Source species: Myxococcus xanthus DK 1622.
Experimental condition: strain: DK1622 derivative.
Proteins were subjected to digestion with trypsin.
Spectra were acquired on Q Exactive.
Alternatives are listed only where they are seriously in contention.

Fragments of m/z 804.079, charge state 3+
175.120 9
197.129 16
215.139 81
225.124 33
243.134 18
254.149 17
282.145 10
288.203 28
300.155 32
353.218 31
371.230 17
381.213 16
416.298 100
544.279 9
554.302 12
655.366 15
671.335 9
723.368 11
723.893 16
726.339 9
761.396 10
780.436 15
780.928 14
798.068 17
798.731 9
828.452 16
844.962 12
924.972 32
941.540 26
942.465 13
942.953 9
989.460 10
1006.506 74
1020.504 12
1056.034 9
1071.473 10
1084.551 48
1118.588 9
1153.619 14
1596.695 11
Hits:
1. ELGVYC[Carbamidomethyl]EIHRPDLPAEDIRK [99%]
Molecular formula: C105H168N30O33S
Monoisotopic mass: 2409.2111 Da
Share of listed intensity explained: 72%
Backbone bonds with an ion: 12 of 19
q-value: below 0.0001
Protein: GMP synthase [glutamine-hydrolyzing] (guaA, Q1D5W6)
Stretches of unproven order: E1-L2, P11-D12, P14-D17, I18-K20
Ions assigned:
416.298 y3
215.139 a2
1006.506 y16++
1084.551 y18++
225.124 b2-H2O
924.972 y15++
300.155 b3
941.540 y8
243.134 b2
798.068 p-H2O+++
828.452 y7
723.893 y12++
381.213 b4-H2O
780.436 y13++
655.366 y11++
1153.619 y10
844.962 y14++
723.368 y18+++
282.145 b3-H2O
989.460 b17-NH3++
544.279 b5-H2O
1056.034 y17++
726.339 b12-H2O++